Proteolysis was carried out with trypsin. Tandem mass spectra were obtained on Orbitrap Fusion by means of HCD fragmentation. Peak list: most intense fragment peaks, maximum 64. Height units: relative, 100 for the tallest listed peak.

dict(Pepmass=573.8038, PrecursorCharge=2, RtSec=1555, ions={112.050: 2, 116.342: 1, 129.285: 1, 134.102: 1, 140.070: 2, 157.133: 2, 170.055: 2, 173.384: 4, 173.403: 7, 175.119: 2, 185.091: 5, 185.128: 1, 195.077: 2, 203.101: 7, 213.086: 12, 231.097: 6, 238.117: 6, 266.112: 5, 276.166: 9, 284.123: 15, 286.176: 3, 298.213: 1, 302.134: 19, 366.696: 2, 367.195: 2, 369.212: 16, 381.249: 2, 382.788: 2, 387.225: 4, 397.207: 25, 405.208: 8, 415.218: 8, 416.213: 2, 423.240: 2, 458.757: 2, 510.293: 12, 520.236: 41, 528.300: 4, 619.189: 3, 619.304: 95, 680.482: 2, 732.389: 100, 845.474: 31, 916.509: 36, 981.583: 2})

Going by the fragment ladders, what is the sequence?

Precursor m/z 573.8038, charge 2+, neutral mass 1145.593 Da.

In the y series, reading runs from the C-terminus and begins at water plus a proton (19.018):
y1 175.119: +156.101 = R
y2 276.166: +101.047 = T
y3 405.208: +129.042 = E
y4 520.236: +115.028 = D
y5 619.304: +99.068 = V
y6 732.389: +113.085 = L/I
y7 845.474: +113.085 = L/I
y8 916.509: +71.035 = A
The gap from the last y ion to the whole peptide (MH+) is 230.09, which corresponds to a gap that could be E + T, or M + V

b series read N-terminus first; origin at a proton (1.007):
b2 231.097: +230.090 = a gap that could be E + T, or M + V
b3 302.134: +71.037 = A
b4 415.218: +113.084 = L/I
b5 528.300: +113.082 = L/I

Combined: [gap 230.090]ALLVDETR. These steps give only the mass of each gap. Any L could be I.

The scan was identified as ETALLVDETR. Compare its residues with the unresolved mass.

Gap 230.090 -> ET (230.090)
Total: 1145.593 Da calculated, 1145.593 Da from the precursor.

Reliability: 99%
Identified fragments:
732.389 y(6)
619.304 y(5)
520.236 y(4)
916.509 y(8)
845.474 y(7)
397.207 b(4)-18
302.134 b(3)
284.123 b(3)-18
510.293 b(5)-18
213.086 b(2)-18
276.166 y(2)
405.208 y(3)
415.218 b(4)
203.101 a(2)
231.097 b(2)
387.225 a(4)
528.300 b(5)
286.176 internal TAL
157.133 internal AL-28
458.757 y(8)(2+)
423.240 y(7)(2+)
366.696 y(6)(2+)
175.119 y(1)
298.213 internal ALL
185.128 internal AL